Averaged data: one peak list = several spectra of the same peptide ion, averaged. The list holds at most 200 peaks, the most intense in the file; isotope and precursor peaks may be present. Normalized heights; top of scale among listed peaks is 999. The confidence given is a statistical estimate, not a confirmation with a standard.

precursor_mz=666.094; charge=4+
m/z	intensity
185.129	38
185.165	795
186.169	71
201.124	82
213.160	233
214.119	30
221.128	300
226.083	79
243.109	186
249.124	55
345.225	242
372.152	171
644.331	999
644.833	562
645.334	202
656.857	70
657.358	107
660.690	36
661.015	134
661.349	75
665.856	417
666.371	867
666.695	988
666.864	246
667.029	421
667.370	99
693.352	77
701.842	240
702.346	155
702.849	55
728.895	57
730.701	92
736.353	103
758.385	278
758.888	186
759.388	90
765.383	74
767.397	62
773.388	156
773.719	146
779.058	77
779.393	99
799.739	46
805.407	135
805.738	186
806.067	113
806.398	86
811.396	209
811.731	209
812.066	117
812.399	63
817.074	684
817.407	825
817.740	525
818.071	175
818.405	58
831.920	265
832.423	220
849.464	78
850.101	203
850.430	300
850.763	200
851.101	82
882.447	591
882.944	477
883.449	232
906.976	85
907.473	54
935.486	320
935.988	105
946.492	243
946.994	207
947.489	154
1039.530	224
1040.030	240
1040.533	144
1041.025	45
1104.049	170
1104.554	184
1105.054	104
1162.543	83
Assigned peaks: y11++ 644.331, y20+++ isotope 817.407, a2+ 185.165, y20+++ 817.074, y15++ 882.447, y11++ isotope 644.833, y20+++ 2nd isotope 817.740, y15++ isotope 882.944, TF-CO internal 221.128, y21+++ isotope 850.430, y13++ 758.385, y14++ 831.920, y16++ 946.492, y3+ 345.225, y12++ 701.842, y17++ isotope 1040.030, b2+ 213.160, y15++ 2nd isotope 883.449, y17++ 1039.530, y14++ isotope 832.423, y16++ isotope 946.994, y21+++ 850.101, y11++ 2nd isotope 645.334, y21+++ 2nd isotope 850.763, NQ internal 243.109, y13++ isotope 758.888, y18++ isotope 1104.554, y20+++ 3rd isotope 818.071, NQE internal 372.152, y18++ 1104.049, y12++ isotope 702.346, y16++ 2nd isotope 947.489, y17++ 2nd isotope 1040.533, y18++ 2nd isotope 1105.054, y19+++ isotope 779.393, y13++ 2nd isotope 759.388, y21+++ 3rd isotope 851.101, y17+++ 693.352, y19+++ 779.058, y7+ 765.383, a2+ isotope 186.169, TF internal 249.124, y12++ 2nd isotope 702.849, y17++ 3rd isotope 1041.025, VN internal 214.119
Peptide call: LVNQEWKTFLDTRHQGTFDVAR
Match confidence: confident, 99%
Alternative assignments: none close
Molecular formula: C119H181N35O35
Monoisotopic mass: 2660.3459 Da
Explained intensity: 65%
Cleavages seen: 13 of 21

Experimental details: Sample origin: Escherichia coli. Fragmentation = HCD.